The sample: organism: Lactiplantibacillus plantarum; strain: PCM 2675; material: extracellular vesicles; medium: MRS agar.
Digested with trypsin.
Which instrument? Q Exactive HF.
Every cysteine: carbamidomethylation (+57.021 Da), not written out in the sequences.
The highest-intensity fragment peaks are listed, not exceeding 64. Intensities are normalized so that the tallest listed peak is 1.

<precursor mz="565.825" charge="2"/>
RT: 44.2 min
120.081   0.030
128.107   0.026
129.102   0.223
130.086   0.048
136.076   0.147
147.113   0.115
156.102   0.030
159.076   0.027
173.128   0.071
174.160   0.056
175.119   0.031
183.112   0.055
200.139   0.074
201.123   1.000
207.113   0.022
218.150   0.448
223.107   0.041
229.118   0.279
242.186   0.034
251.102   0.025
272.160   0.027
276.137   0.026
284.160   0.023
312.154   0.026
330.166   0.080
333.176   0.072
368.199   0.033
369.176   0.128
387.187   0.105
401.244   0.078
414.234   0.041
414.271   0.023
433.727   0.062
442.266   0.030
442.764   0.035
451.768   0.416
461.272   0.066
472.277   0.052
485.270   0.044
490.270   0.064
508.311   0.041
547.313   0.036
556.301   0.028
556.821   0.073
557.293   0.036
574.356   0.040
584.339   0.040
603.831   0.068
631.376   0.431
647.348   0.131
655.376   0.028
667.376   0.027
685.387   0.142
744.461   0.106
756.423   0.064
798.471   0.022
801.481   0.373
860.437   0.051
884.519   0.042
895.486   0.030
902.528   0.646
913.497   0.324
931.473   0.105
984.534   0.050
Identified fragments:
a2+ 201.123
y9+ 902.528
y2+ 218.150
y6+ 631.376
y9++ 451.768
y8+ 801.481
b9+ 913.497
b2+ 229.118
y1-H2O+ 129.102
b4-H2O+ 369.176
y1+ 147.113
y7+ 744.461
b4+ 387.187
b3+ 330.166
y8++ 401.244
y2-H2O+ 200.139
precursor-H2O++ 556.821
y3+ 333.176
y4+ 461.272
b10+ 984.534
y1-NH3+ 130.086
y9-H2O+ 884.519
y10++ 508.311
internal GLKD 414.234
y5+ 574.356
b6+ 557.293
y9-H2O++ 442.764
internal LK 242.186
b9-H2O+ 895.486
internal TG 159.076
internal ITG 272.160
b3-H2O+ 312.154
b8+ 798.471
Suggested sequence: DITGLGLKDAK 0.99
Modified residues: none; Elemental formula: C49H87N13O17; Theoretical neutral mass: 1129.6343 Da; Share of listed intensity explained: 77%; Cleavages seen: 10 of 10; Observed mass: 1129.635 Da; Stretches of unproven order: none